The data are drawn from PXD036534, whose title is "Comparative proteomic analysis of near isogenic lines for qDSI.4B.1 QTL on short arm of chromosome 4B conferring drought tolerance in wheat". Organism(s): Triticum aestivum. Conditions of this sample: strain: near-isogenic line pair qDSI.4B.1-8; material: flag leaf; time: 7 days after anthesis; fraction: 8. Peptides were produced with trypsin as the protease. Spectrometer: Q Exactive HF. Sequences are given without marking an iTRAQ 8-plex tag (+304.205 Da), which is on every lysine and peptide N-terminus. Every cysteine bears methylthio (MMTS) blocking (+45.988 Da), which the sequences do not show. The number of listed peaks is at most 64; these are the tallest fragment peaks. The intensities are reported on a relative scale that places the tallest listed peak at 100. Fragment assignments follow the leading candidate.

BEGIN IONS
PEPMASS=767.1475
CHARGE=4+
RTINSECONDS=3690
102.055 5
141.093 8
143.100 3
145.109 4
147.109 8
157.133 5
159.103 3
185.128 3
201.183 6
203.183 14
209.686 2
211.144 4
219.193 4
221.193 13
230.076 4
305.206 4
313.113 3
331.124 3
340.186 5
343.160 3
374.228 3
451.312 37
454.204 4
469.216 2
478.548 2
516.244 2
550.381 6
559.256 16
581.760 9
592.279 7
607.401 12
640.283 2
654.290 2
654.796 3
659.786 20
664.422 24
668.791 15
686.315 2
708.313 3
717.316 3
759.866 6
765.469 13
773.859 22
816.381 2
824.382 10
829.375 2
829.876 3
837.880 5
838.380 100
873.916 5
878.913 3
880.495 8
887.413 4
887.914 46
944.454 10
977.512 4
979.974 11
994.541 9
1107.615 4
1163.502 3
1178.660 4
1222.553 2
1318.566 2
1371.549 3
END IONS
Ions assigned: E immonium 102.055, int. IA-CO 157.133, int. IA 185.128, int. PL 211.144, int. ND 230.076, int. NDT-H2O 313.113, int. NDT 331.124, int. PLE 340.186, int. IND 343.160, y1 451.312, b1 454.204, b10+++ 478.548, b11+++ 516.244, y2 550.381, b12+++ 559.256, b7++ 581.760, b13+++ 592.279, y3 607.401, b2 640.283, b9-H2O++ 659.786, y4 664.422, b9++ 668.791, b10-H2O++ 708.313, b10++ 717.316, y5 765.469, b11++ 773.859, b12-H2O++ 829.375, b12-H2O++ iso1 829.876, b12++ 838.380, b13-H2O++ 878.913, y6 880.495, b13++ 887.914, b14++ 944.454, y7-NH3 977.512, b15++ 979.974, y7 994.541, y8 1107.615, y9 1178.660, b9-H2O 1318.566
Likeliest peptide: CWHGRGDSSPLEVIAINDTGGVK - high, 99%
Modified residues: only the fixed ones
Molecular formula: C118[13C]14H213N37[15N]2O40S2
Precursor error: -2.4 ppm
Matched intensity: 78%
Backbone bonds with an ion: 17 of 22
Order taken from the database: H3-D7